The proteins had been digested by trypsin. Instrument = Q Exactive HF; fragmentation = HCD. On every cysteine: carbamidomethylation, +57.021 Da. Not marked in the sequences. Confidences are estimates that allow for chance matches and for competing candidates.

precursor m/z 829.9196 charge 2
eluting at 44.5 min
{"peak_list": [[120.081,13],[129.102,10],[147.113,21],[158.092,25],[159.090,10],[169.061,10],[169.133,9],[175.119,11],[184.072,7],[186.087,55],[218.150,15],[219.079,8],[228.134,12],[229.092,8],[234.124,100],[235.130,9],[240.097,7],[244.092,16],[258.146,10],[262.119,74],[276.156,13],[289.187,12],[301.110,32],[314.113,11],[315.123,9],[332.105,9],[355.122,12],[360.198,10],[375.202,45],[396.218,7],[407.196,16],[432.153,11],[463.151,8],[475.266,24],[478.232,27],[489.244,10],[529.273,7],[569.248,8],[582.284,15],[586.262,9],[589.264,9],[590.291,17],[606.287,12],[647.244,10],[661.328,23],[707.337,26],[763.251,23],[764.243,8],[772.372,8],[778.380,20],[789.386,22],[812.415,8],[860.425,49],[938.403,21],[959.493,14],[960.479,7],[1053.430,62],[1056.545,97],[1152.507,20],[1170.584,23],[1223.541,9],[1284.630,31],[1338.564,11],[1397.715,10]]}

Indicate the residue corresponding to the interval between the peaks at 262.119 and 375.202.
Peak-to-peak difference 113.083; matches leucine or isoleucine (L/I), residue mass 113.084.

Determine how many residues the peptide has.
15 residues.

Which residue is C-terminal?
Lysine, K.

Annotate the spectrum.
147.113 -> y1 +K | 218.150 -> y2 +A | 289.187 -> y3 +A | 475.266 -> y4 +W | 590.291 -> y5 +D | 661.328 -> y6 +A | 789.386 -> y7 +Q | 860.425 -> y8 +A | 959.493 -> y9 +V | 1056.545 -> y10 +P | 1170.584 -> y11 +N | 1284.630 -> y12 +N | 1397.715 -> y13 +I | 262.119 -> b2 +NF | 375.202 -> b3 +I | 489.244 -> b4 +N | 129.102 -> y1-18 | 586.262 -> b5-17 | 234.124 -> a2 | 228.134 -> internal IN | 229.092 -> internal NN | 582.284 -> internal PVAQAD | 120.081 -> imm F | 159.090 -> imm W

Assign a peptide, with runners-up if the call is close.
NFINNPVAQADWAAK
Probability correct: 0.99
Also possible: nothing close

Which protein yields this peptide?
Myosin-11 (MYH11, A0A3Q1LWN6), residues 19 to 33.